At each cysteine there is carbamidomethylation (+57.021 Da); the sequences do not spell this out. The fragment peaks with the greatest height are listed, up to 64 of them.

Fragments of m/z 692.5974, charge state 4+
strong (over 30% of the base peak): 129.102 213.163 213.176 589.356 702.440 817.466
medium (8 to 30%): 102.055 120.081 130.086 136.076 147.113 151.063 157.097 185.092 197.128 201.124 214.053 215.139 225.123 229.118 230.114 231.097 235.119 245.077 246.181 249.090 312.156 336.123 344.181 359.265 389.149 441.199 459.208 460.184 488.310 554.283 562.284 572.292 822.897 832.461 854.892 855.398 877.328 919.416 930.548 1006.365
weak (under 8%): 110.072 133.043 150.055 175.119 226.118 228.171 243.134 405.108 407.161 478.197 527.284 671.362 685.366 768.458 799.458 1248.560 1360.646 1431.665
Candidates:
1) TM[+15.9949]SAALKIPHFGYCDEIDLTELVK 0.99
Formula: C123H195N29O39S2; Calculated mass: 2766.3608 Da; Bonds covered: 14 of 23; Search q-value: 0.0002; Protein match: Lipoamide acyltransferase component of branched-chain alpha-keto acid dehydrogenase complex, mitochondrial (DBT, P11182); Residues: 266-289; Residues whose order the peaks leave open: T1-M2, L6-I8, P9-D15
Fragment matches: 147.113 (y1), 246.181 (y2), 359.265 (y3), 488.310 (y4), 589.356 (y5), 702.440 (y6), 817.466 (y7), 930.548 (y8), 249.090 (b2), 336.123 (b3), 407.161 (b4), 478.197 (b5), 832.461 (b8), 854.892 (b15^2+), 919.416 (b16^2+), 129.102 (y1-H2O), 130.086 (y1-NH3), 228.171 (y2-H2O), 799.458 (y7-H2O), 185.092 (b2-CH4SO), 389.149 (b4-H2O), 460.184 (b5-H2O), 527.284 (b6-CH4SO), 768.458 (b8-CH4SO), 197.128 (int(LT-H2O)), 201.124 (int(ID-CO)), 215.139 (int(LT)), 225.123 (int(EI-H2O)), 229.118 (int(ID)), 230.114 (int(SAA)), 231.097 (int(TE)), 235.119 (int(PH)), 243.134 (int(EI)), 245.077 (int(DE)), 344.181 (int(LTE)), 405.108 (int(CDE)), 459.208 (int(DLTE)), 102.055 (E immonium), 110.072 (H immonium), 120.081 (F immonium), 133.043 (C(cam) immonium), 136.076 (Y immonium), 855.398 (b15^2+ isotope)

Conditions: Experimental condition: material: SDS-PAGE gel band of immunoprecipitate; treatment: immunoprecipitation with monoclonal antibody; extract: antibody pull-down, in-gel digest. Digest: trypsin. Fragmentation = HCD.